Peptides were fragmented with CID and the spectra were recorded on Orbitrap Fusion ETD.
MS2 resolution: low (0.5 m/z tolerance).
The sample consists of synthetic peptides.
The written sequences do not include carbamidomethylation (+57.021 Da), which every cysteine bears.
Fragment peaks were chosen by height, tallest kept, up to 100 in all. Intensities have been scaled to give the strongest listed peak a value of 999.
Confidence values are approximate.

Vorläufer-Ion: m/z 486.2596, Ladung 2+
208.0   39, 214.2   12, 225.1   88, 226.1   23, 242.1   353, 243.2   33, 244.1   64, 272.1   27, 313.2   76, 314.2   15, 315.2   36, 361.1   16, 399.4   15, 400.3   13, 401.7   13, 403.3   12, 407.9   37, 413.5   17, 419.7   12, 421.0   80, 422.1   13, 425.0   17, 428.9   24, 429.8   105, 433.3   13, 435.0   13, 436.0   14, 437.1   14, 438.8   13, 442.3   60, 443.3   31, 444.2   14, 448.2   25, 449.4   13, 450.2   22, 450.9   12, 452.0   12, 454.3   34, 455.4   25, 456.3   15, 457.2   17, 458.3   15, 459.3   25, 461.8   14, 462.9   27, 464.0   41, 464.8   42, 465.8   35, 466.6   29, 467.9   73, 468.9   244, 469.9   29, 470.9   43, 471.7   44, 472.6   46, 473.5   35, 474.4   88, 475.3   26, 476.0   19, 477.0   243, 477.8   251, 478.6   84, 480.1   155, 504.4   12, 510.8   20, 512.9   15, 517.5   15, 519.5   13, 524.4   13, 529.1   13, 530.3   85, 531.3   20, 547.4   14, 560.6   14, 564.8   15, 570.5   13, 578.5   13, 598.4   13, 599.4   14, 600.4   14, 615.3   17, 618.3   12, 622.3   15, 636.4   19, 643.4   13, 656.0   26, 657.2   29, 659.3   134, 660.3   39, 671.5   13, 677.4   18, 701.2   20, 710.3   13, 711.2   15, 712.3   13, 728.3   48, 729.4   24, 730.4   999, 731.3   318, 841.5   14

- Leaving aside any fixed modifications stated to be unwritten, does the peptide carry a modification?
  No, none.

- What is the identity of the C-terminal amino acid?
  The residue is lysine (K).

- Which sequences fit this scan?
  LQAESQAPK, very high

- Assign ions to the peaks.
  b_2-NH3 at 225.1; b_2 at 242.1; y_2 at 244.1; b_3 at 313.2; y_3 at 315.2; y_8++ at 429.8; b_4 at 442.3; prec-H2O++ at 477.0; y_5 at 530.3; y_5 M+1 at 531.3; b_6 at 657.2; y_6 at 659.3; y_6 M+1 at 660.3; b_7 at 728.3; b_7 M+1 at 729.4; y_7 at 730.4; y_7 M+1 at 731.3

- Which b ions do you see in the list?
  b2, b3, b4, b6 and b7.